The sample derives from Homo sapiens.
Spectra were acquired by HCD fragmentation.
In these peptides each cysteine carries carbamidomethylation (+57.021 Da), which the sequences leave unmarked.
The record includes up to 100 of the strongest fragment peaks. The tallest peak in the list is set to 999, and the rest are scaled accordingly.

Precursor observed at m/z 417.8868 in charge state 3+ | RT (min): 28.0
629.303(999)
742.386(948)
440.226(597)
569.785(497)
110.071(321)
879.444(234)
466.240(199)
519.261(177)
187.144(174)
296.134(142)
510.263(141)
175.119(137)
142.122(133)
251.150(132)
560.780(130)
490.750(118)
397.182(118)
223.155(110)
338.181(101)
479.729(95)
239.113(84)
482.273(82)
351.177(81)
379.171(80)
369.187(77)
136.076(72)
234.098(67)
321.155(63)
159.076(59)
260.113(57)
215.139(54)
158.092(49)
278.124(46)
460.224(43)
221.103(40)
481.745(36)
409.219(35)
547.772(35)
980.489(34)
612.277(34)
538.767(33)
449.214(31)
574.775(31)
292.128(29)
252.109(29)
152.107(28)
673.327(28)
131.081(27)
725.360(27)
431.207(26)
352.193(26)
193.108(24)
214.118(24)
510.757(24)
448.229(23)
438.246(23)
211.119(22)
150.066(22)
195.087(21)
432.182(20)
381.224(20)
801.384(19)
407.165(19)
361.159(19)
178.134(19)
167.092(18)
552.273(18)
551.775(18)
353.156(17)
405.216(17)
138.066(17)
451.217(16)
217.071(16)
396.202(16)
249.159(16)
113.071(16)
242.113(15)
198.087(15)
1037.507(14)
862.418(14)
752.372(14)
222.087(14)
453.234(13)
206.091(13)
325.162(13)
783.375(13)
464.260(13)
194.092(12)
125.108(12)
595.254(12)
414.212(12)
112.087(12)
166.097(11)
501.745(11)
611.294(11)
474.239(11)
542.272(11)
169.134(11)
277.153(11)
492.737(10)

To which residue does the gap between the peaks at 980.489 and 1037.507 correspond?
The two peaks differ by 57.018; this matches glycine (G), residue mass 57.021.

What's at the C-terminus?
Arginine, written R.

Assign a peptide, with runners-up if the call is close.
ITGTHLYQYR (confidence 0.99)

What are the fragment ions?
immonium H = 110.071; immonium R-17 = 112.087; int(TG-28) = 131.081; immonium Y = 136.076; y1-17 = 158.092; int(TG) = 159.076; y1 = 175.119; a2 = 187.144; int(TH-28) = 211.119; b2 = 215.139; int(TH-18) = 221.103; int(HL-28) = 223.155; int(TH) = 239.113; int(LY-28) = 249.159; int(HL) = 251.150; int(LY) = 277.153; int(GTH-18) = 278.124; int(YQ) = 292.128; int(GTH) = 296.134; y2-17 = 321.155; y2 = 338.181; int(TGTH) = 397.182; int(LYQ) = 405.216; int(GTHL) = 409.219; int(HLY) = 414.212; y6(2+) = 440.226; y3-18 = 448.229; y3-17 = 449.214; y3 = 466.240; y7-18(2+) = 481.745; a5 = 482.273; y7(2+) = 490.750; b5 = 510.263; y8(2+) = 519.261; int(HLYQ) = 542.272; y9-18(2+) = 560.780; y9(2+) = 569.785; y4-18 = 611.294; y4-17 = 612.277; y4 = 629.303; y5-17 = 725.360; y5 = 742.386; y6-17 = 862.418; y6 = 879.444; y7 = 980.489; y8 = 1037.507

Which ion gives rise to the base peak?
What appears at m/z 629.303 is y4, namely the last 4 residues (YQYR), charge 1+.

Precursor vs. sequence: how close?
m/z (calc) = 417.8875; error = -1.8 ppm.

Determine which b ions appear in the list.
b2 and b5.

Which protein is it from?
StAR-related lipid transfer protein 7, mitochondrial (STARD7, Q9NQZ5), residues 157 to 166.